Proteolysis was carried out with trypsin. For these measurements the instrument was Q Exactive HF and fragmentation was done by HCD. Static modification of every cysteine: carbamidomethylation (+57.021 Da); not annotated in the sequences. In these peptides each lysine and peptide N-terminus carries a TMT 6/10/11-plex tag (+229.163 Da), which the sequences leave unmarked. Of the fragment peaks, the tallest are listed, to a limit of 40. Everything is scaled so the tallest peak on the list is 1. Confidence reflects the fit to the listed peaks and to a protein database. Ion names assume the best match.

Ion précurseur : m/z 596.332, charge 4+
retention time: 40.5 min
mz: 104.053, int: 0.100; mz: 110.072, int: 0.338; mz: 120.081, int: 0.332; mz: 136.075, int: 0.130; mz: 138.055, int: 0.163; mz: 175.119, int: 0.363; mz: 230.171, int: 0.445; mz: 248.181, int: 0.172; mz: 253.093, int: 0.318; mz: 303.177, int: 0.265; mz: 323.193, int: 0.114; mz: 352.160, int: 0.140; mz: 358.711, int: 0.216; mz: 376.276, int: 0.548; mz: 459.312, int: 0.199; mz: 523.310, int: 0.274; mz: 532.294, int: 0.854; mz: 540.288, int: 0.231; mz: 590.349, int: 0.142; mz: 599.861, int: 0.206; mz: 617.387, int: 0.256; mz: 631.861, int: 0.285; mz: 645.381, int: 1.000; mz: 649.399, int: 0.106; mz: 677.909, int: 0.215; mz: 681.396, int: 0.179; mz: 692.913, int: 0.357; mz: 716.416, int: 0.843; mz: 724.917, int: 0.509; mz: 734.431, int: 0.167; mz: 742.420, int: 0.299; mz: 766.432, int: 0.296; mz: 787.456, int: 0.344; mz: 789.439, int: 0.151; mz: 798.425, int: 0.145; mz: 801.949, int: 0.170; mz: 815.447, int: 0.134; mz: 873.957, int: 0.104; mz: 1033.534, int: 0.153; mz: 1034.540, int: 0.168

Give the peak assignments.
ion	m/z
y1 +K	376.276
y2 +M(ox)	523.310
y8^2+	631.861
y9^2+ +V	681.396
y10^2+ +S	724.917
y11^2+ +M(ox)	798.425
b4	532.294
b5 +I	645.381
b6 +A	716.416
b7 +A	787.456
b15^2+	873.957
y2-CH4SO	459.312
y8-CH4SO^2+	599.861
y9-CH4SO^2+	649.399
y10-CH4SO^2+	692.913
y11-CH4SO^2+	766.432
y11-H2O^2+	789.439
a5	617.387
imm. M	104.053
tag ion	230.171

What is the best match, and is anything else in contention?
SGTGIAAM(ox)SVMRPELIM(ox)K 98%

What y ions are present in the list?
y1, y2, y8, y9, y10 and y11.